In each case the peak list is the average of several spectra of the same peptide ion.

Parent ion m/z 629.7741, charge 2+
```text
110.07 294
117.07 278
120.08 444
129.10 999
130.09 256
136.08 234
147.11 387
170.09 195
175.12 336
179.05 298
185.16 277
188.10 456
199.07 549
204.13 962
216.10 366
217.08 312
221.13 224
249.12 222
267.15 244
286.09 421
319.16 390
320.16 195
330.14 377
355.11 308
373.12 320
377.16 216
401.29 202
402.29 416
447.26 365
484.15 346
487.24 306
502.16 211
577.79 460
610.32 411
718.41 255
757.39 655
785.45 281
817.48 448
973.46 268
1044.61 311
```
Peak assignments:
m/z 120.08: F immonium
m/z 129.10: y1-H2O
m/z 130.09: y1-NH3
m/z 136.08: Y immonium
m/z 147.11: y1
m/z 199.07: SE-H2O internal
m/z 204.13: y2
m/z 217.08: SE internal
m/z 286.09: b3
m/z 319.16: y3
m/z 320.16: y3 isotope
m/z 355.11: b4-H2O
m/z 373.12: b4
m/z 447.26: y4
m/z 484.15: b5-H2O
m/z 487.24: y8++
m/z 502.16: b5
m/z 610.32: y5
m/z 757.39: y6
m/z 973.46: y8
Ranking:
1. C[Pyro-carbamidomethyl]AASEFYKDGK: 0.99
Monoisotopic mass: 1257.5336 Da
Backbone bonds with an ion: 8 of 10
Protein: Enolase (eno, P0A6P9)
Location: 247-257
Protein's organism: Escherichia coli
Stretches of unproven order: C1-A3

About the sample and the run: Sample from Escherichia coli. Fragmentation by HCD.